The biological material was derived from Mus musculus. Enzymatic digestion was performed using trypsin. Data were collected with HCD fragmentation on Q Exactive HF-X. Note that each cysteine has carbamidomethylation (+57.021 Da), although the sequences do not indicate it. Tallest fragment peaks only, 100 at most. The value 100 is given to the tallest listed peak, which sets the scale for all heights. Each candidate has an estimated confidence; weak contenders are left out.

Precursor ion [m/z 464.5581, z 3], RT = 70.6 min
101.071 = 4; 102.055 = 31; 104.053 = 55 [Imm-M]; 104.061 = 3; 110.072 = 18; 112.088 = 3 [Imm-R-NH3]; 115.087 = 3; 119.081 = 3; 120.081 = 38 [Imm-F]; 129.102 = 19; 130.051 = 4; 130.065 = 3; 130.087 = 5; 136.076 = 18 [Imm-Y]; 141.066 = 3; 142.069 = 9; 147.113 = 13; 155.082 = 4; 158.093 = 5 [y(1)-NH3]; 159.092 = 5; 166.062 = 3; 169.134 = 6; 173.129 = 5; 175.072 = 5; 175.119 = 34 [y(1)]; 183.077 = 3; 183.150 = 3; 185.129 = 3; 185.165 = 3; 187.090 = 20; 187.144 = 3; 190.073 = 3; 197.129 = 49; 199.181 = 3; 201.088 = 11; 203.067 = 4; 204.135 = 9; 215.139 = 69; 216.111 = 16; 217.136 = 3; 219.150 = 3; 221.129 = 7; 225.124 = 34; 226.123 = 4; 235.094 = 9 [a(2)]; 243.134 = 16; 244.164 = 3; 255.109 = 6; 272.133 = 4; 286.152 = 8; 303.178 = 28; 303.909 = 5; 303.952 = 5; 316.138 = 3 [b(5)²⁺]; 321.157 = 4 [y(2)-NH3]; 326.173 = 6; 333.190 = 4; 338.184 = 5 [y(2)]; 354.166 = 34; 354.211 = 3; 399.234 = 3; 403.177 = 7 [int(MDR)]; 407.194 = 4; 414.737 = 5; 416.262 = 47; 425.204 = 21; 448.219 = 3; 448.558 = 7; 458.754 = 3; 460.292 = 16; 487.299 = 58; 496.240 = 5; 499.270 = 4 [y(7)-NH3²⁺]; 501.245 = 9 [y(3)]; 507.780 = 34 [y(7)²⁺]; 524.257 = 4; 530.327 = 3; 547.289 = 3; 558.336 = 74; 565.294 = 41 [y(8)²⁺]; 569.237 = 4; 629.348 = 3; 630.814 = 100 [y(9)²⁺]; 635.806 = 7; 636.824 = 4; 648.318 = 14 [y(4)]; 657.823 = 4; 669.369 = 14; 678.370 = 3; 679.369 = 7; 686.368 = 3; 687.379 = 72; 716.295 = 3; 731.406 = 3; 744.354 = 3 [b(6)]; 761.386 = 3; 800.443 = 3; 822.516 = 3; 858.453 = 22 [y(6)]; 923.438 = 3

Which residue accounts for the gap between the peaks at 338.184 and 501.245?
For a gap of 163.061, the match is tyrosine (Y), with residue mass 163.063.

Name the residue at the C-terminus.
Arginine [R].

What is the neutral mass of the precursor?
It is 1390.652 Da, since (m/z − 1.00728) × 3 gives that value.

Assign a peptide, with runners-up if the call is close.
MMDRPIFYYR - 99%